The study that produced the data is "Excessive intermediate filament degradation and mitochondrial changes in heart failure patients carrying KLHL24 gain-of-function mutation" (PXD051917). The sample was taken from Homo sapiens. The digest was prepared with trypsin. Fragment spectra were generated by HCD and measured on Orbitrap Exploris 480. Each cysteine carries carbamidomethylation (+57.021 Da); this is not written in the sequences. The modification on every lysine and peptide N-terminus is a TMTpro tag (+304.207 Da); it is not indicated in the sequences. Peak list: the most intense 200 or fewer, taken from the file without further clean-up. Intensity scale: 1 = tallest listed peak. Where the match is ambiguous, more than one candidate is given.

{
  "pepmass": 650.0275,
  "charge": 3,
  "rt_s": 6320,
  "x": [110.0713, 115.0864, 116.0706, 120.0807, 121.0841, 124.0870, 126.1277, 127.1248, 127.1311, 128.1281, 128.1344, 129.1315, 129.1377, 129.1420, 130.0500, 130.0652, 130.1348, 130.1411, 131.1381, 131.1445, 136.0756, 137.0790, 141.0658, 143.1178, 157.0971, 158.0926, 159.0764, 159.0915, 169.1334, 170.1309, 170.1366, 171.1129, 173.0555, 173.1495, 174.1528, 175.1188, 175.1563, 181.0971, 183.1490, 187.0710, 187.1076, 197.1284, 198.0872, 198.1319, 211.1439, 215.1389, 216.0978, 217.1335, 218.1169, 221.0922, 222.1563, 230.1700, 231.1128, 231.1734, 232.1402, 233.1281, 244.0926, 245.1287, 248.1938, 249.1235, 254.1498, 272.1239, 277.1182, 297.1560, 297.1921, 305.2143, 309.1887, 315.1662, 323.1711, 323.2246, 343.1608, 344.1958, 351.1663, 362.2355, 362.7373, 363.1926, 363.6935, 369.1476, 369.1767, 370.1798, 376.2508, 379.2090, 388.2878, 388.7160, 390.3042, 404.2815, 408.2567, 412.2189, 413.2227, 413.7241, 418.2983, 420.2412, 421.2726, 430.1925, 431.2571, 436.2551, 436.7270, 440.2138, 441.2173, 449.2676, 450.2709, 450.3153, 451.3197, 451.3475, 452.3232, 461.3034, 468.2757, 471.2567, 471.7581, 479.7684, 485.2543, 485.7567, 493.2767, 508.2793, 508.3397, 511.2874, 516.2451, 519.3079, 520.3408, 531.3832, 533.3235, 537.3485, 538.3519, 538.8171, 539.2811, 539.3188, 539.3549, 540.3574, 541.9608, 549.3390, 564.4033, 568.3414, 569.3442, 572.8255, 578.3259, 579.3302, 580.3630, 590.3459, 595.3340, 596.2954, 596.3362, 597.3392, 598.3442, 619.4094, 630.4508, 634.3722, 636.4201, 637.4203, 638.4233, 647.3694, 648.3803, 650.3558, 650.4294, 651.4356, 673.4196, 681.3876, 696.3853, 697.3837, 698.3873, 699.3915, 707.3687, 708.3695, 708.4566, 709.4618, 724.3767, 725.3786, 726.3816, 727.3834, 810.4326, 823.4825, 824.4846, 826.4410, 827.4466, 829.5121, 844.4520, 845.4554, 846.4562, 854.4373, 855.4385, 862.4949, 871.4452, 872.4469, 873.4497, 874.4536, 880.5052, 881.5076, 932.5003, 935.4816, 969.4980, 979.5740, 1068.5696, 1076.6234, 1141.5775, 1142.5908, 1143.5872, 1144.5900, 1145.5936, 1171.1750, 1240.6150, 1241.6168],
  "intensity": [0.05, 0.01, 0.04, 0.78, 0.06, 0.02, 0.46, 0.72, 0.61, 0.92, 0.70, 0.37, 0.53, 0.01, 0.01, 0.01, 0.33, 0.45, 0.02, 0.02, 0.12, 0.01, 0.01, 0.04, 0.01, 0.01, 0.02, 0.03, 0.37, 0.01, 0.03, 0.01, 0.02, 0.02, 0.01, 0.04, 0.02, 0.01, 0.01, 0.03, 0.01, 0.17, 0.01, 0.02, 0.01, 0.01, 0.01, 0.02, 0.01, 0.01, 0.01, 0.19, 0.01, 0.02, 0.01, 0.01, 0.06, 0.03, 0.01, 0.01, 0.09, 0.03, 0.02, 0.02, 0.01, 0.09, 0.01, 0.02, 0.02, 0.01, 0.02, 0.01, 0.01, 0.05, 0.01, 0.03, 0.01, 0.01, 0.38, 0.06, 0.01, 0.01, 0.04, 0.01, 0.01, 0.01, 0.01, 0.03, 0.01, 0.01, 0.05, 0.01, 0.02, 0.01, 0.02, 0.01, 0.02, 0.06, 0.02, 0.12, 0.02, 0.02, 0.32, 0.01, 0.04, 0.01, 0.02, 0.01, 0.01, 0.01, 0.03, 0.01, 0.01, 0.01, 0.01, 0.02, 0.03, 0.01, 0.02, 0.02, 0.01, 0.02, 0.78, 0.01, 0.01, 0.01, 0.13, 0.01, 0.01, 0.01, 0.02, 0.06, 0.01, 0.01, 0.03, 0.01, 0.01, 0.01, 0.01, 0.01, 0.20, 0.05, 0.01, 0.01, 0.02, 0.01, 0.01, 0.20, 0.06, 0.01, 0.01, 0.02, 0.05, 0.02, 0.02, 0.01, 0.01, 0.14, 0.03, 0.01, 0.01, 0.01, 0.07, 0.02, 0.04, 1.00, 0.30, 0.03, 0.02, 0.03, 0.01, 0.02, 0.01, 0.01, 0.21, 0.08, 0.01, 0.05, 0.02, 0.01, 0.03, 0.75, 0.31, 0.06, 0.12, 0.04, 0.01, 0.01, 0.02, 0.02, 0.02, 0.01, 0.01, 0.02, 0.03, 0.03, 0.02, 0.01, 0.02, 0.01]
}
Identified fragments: 451.3197 y1, 538.3519 y2, 637.4203 y3, 708.4566 y4, 823.4825 y5, 880.5052 y6, 979.5740 y7, 1076.6234 y8, 538.8171 y8++, 362.2355 b1, 449.2676 b2, 596.3362 b3, 725.3786 b4, 872.4469 b5, 969.4980 b6, 1068.5696 b7, 1240.6150 b9, 520.3408 y2-H2O, 619.4094 y3-H2O, 862.4949 y6-H2O, 431.2571 b2-H2O, 578.3259 b3-H2O, 707.3687 b4-H2O, 854.4373 b5-H2O, 421.2726 a2, 568.3414 a3, 697.3837 a4, 844.4520 a5, 143.1178 internal AV-CO, 157.0971 internal VG, 159.0764 internal DA-CO, 169.1334 internal PV-CO, 171.1129 internal AV, 173.0555 internal GD, 187.0710 internal DA, 187.1076 internal VS, 197.1284 internal PV, 217.1335 internal FP-CO, 244.0926 internal GDA, 245.1287 internal FP, 249.1235 internal FE-CO, 254.1498 internal PVG, 272.1239 internal VGD, 277.1182 internal FE, 343.1608 internal VGDA, 344.1958 internal FPV, 369.1767 internal PVGD, 440.2138 internal PVGDA, 539.2811 internal PVGDAV, 120.0807 Imm-F, 305.2143 whole tag, 126.1277 reporter ion, 127.1248 reporter ion, 127.1311 reporter ion, 128.1281 reporter ion, 128.1344 reporter ion, 129.1315 reporter ion, 129.1377 reporter ion, 129.1420 reporter ion, 130.1348 reporter ion, 130.1411 reporter ion, 131.1381 reporter ion, 131.1445 reporter ion, 121.0841 Imm-F iso1, 170.1366 internal PV-CO iso1, 198.1319 internal PV iso1, 370.1798 internal PVGD iso1, 441.2173 internal PVGDA iso1, 450.2709 b2 iso1, 452.3232 y1 iso1, 539.3188 y8++ iso1, 569.3442 a3 iso1, 579.3302 b3-H2O iso1, 597.3392 b3 iso1, 598.3442 b3 iso2, 638.4233 y3 iso1, 698.3873 a4 iso1, 699.3915 a4 iso2, 708.3695 b4-H2O iso1, 709.4618 y4 iso1, 726.3816 b4 iso1, 727.3834 b4 iso2, 824.4846 y5 iso1, 845.4554 a5 iso1, 846.4562 a5 iso2, 855.4385 b5-H2O iso1, 873.4497 b5 iso1, 874.4536 b5 iso2, 881.5076 y6 iso1, 1241.6168 b9 iso1
First choice: GSFEFPVGDAVSK
Match confidence: 0.99
Lower-ranked matches: n/a
Mods: only the fixed ones; Calculated mass: 1947.0599 Da; Mass error: +0.4 ppm; Share of listed intensity explained: 86%; Bond coverage: 12 of 12; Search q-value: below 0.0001; Neutral mass: 1947.061 Da